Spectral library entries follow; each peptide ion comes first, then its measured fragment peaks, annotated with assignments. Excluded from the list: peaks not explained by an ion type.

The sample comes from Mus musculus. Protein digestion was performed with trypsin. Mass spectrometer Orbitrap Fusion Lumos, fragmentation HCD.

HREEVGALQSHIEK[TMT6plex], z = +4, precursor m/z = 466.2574
m/z 197.103 intensidad 0.09 SH-CO internal
m/z 212.109 intensidad 0.09 b3^2
m/z 225.098 intensidad 0.11 SH internal
m/z 230.170 intensidad 0.26 intact tag
m/z 242.150 intensidad 0.10 LQ internal
m/z 276.630 intensidad 0.39 b4^2
m/z 277.141 intensidad 0.08 b2-NH3
m/z 294.167 intensidad 0.09 b2
m/z 354.675 intensidad 0.19 b6^2
m/z 376.276 intensidad 0.47 y1
m/z 378.234 intensidad 0.17 y4^2
m/z 390.193 intensidad 0.28 b7^2
m/z 446.735 intensidad 0.10 b8^2
m/z 487.308 intensidad 0.10 y2-H2O
m/z 505.318 intensidad 1.00 y2
m/z 524.257 intensidad 0.21 a4
m/z 552.252 intensidad 0.37 b4
m/z 618.402 intensidad 0.76 y3
m/z 708.341 intensidad 0.22 b6
m/z 751.383 intensidad 0.21 a7
m/z 755.461 intensidad 0.16 y4
m/z 779.379 intensidad 0.45 b7
m/z 842.492 intensidad 0.20 y5
m/z 864.467 intensidad 0.17 a8
m/z 892.463 intensidad 0.25 b8
Match probability: 99%

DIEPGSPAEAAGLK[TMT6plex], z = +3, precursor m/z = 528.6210
m/z 141.102 intensidad 0.08 PA-CO internal
m/z 155.081 intensidad 0.07 PG internal
m/z 169.097 intensidad 0.08 PA internal
m/z 201.123 intensidad 1.00 a2
m/z 224.103 intensidad 0.05 PGS-H2O internal
m/z 229.118 intensidad 0.21 b2
m/z 230.170 intensidad 0.12 intact tag
m/z 242.113 intensidad 0.14 PGS internal
m/z 298.140 intensidad 0.21 PAE internal
m/z 358.161 intensidad 0.04 b3
m/z 369.177 intensidad 0.12 PAEA internal
m/z 376.276 intensidad 0.73 y1
m/z 410.204 intensidad 0.09 PGSPA internal
m/z 440.214 intensidad 0.03 PAEAA internal
m/z 489.360 intensidad 0.23 y2
m/z 539.246 intensidad 0.13 PGSPAE internal
m/z 546.381 intensidad 0.86 y3
m/z 581.257 intensidad 0.03 b6-H2O
m/z 599.267 intensidad 0.05 b6
m/z 617.418 intensidad 0.40 y4
m/z 688.455 intensidad 0.27 y5
m/z 799.487 intensidad 0.03 y6-H2O
m/z 817.497 intensidad 0.15 y6
m/z 888.534 intensidad 0.08 y7
m/z 985.587 intensidad 0.09 y8
Match probability: 99%

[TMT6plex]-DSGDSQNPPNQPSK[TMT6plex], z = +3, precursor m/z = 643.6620
m/z 212.103 intensidad 0.09 NP internal
m/z 230.170 intensidad 0.13 intact tag
m/z 309.155 intensidad 0.09 NPP internal
m/z 340.161 intensidad 0.09 QNP internal
m/z 345.197 intensidad 0.08 b1
m/z 376.276 intensidad 0.17 y1
m/z 437.214 intensidad 0.16 QNPP internal
m/z 450.261 intensidad 0.05 y6^2
m/z 450.763 intensidad 0.05 y6^2 iso1
m/z 463.308 intensidad 0.20 y2
m/z 489.251 intensidad 0.06 b3
m/z 490.275 intensidad 0.07 y7-NH3^2
m/z 498.787 intensidad 0.44 y7^2
m/z 499.289 intensidad 0.45 y7^2 iso1
m/z 560.361 intensidad 1.00 y3
m/z 604.278 intensidad 0.48 b4
m/z 671.393 intensidad 0.10 y4-NH3
m/z 673.298 intensidad 0.06 b5-H2O
m/z 691.310 intensidad 0.15 b5
m/z 785.437 intensidad 0.05 y5-NH3
m/z 791.374 intensidad 0.14 a6
m/z 801.356 intensidad 0.07 b6-H2O
m/z 802.462 intensidad 0.07 y5
m/z 819.368 intensidad 0.36 b6
m/z 882.488 intensidad 0.05 y6-NH3
m/z 899.515 intensidad 0.20 y6
m/z 905.416 intensidad 0.16 a7
m/z 916.387 intensidad 0.10 b7-NH3
m/z 933.411 intensidad 0.61 b7
Match probability: 99%

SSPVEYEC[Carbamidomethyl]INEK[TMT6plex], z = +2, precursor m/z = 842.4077
m/z 136.076 intensidad 0.07 immonium Y
m/z 169.133 intensidad 0.75 PV-CO internal
m/z 197.128 intensidad 0.44 PV internal
m/z 229.118 intensidad 0.08 VE internal
m/z 230.170 intensidad 0.35 intact tag
m/z 254.114 intensidad 0.26 b3-H2O
m/z 265.118 intensidad 0.10 EY-CO internal
m/z 272.124 intensidad 0.06 b3
m/z 275.103 intensidad 0.09 EY-H2O internal
m/z 290.080 intensidad 0.06 EC[Carbamidomethyl] internal
m/z 293.113 intensidad 0.09 EY internal
m/z 326.171 intensidad 0.61 PVE internal
m/z 343.198 intensidad 0.08 a4
m/z 371.193 intensidad 0.06 b4
m/z 376.276 intensidad 0.52 y1
m/z 482.225 intensidad 0.06 b5-H2O
m/z 487.308 intensidad 0.07 y2-H2O
m/z 489.235 intensidad 0.11 PVEY internal
m/z 500.236 intensidad 0.06 b5
m/z 505.319 intensidad 0.34 y2
m/z 602.335 intensidad 0.08 y3-NH3
m/z 618.277 intensidad 0.08 PVEYE internal
m/z 619.361 intensidad 1.00 y3
m/z 732.445 intensidad 0.44 y4
m/z 875.450 intensidad 0.07 y5-NH3
m/z 892.476 intensidad 0.86 y5
m/z 1003.508 intensidad 0.15 y6-H2O
m/z 1004.492 intensidad 0.07 y6-NH3
m/z 1021.518 intensidad 0.78 y6
m/z 1184.581 intensidad 0.76 y7
m/z 1295.613 intensidad 0.16 y8-H2O
m/z 1296.599 intensidad 0.06 y8-NH3
m/z 1313.623 intensidad 0.52 y8
m/z 1412.691 intensidad 0.11 y9
Match probability: 99%